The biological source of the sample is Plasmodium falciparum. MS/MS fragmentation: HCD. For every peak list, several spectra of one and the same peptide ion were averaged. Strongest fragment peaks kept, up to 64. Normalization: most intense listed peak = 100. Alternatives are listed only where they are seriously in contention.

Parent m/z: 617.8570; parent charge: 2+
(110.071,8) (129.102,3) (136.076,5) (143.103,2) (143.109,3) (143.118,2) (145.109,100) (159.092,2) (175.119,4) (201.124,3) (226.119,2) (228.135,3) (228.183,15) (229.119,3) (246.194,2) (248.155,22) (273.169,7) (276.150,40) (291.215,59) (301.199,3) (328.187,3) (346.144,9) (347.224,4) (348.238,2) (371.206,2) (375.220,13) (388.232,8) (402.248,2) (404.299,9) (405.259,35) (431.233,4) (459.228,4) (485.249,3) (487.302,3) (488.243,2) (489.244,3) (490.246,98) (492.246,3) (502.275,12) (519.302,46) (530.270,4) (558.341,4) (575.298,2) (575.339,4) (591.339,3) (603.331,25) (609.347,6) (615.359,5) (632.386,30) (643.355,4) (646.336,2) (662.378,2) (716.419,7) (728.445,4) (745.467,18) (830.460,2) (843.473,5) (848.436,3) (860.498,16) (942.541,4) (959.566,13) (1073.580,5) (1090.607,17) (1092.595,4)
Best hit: (itraq4)-MVDIINNK(itraq4)
Certainty: 99%
Competing matches: none in contention
Modifications: an iTRAQ 4-plex tag on the N-terminus and an iTRAQ 4-plex tag on K8; Theoretical neutral mass: 1233.6995 Da; Share of listed intensity explained: 79%; Backbone bonds with an ion: 7 of 7; Stretches of unproven order: none
Identified fragments: 291.215 y1 +K(itraq4), 405.259 y2 +N, 519.302 y3 +N, 632.386 y4 +I, 745.467 y5 +I, 860.498 y6 +D, 959.566 y7 +V, 276.150 b1 +(itraq4)-M, 375.220 b2 +V, 490.246 b3 +D, 603.331 b4 +I, 716.419 b5 +I, 830.460 b6 +N, 388.232 y2-17, 502.275 y3-17, 615.359 y4-17, 728.445 y5-17, 843.473 y6-17, 942.541 y7-17, 248.155 a1, 347.224 a2, 575.339 a4, 609.347 precursor-17(2+), 201.124 DI-28 internal, 228.135 IN internal, 229.119 DI internal, 328.187 VDI internal, 145.109 tag ion